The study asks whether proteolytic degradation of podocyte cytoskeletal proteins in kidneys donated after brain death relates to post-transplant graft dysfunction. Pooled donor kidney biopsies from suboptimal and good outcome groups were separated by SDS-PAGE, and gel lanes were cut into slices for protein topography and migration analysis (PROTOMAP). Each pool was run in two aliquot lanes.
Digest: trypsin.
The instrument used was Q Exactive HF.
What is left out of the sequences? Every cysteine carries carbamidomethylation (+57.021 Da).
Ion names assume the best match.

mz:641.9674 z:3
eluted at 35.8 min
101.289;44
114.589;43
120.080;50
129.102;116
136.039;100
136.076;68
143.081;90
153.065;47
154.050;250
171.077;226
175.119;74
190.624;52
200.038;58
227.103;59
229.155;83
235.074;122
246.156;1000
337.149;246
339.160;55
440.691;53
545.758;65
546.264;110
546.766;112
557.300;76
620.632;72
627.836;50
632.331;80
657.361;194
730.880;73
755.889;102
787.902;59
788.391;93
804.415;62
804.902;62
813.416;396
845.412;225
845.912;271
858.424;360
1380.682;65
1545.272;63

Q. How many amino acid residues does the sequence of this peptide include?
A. It contains 17 residues.

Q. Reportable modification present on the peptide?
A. Yes, the following: oxidation on M2 and oxidation on M5.

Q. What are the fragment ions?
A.
| m/z | ion |
|---|---|
| 175.12 | y1 +R |
| 246.16 | y2 +A |
| 632.33 | y6 |
| 858.42 | y8 +PE |
| 557.30 | y10++ +RV |
| 657.36 | y12++ +TV |
| 730.88 | y13++ +M(+15.99) |
| 787.90 | y14++ +N |
| 845.41 | y15++ +D |
| 235.07 | b2 +SM(+15.99) |
| 813.42 | y15-CH4SO++ |
| 171.08 | b2-CH4SO |
| 620.63 | precursor-CH4SO+++ |
| 227.10 | internal PE |
| 845.91 | y15++ isotope |

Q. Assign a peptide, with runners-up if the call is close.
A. {"SM(+15.99)DNM(+15.99)TVRVPETVADAR": 0.99}

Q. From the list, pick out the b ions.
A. b2.

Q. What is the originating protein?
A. Adrenodoxin, mitochondrial (FDX1, P10109), residues 159 to 175.